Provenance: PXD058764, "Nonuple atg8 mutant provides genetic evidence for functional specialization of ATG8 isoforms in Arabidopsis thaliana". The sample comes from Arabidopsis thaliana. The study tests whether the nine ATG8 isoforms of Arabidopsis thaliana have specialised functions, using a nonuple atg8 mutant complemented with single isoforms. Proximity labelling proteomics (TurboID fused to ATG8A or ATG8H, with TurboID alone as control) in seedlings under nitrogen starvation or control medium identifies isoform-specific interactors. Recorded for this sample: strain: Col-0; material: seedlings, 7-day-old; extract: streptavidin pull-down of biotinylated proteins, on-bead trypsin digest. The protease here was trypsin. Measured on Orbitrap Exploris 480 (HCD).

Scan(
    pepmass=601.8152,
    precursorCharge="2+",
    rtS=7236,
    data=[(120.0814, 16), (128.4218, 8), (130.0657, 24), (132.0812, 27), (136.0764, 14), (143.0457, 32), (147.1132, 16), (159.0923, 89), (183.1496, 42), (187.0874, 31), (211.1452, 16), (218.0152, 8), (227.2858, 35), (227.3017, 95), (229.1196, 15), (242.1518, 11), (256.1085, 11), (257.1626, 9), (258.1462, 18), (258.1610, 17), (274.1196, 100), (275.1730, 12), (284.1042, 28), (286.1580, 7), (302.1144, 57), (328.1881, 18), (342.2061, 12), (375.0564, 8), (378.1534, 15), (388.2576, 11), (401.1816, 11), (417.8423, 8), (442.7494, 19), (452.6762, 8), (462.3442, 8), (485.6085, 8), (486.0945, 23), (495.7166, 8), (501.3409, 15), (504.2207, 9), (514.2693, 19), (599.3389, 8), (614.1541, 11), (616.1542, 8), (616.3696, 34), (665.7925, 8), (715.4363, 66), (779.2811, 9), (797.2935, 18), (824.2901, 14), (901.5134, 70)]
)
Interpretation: DWWVDLLQK [99%]
Elemental formula: C58H83N13O15
Mass error: +2.2 ppm
Observed mass: 1201.616 Da
Order not shown by the fragments: D1-W2
Peak labels: 147.1132: y1; 159.0923: Imm-W; 229.1196: internal DL; 242.1518: internal LQ; 257.1626: y2-18; 258.1462: y2-17; 258.1610: internal WV-28; 274.1196: a2; 275.1730: y2; 284.1042: b2-18; 286.1580: internal WV; 302.1144: b2; 328.1881: internal VDL; 342.2061: internal DLL; 388.2576: y3; 401.1816: internal WVD; 442.7494: y7-17^2; 501.3409: y4; 514.2693: internal WVDL; 599.3389: y5-17; 616.3696: y5; 715.4363: y6; 901.5134: y7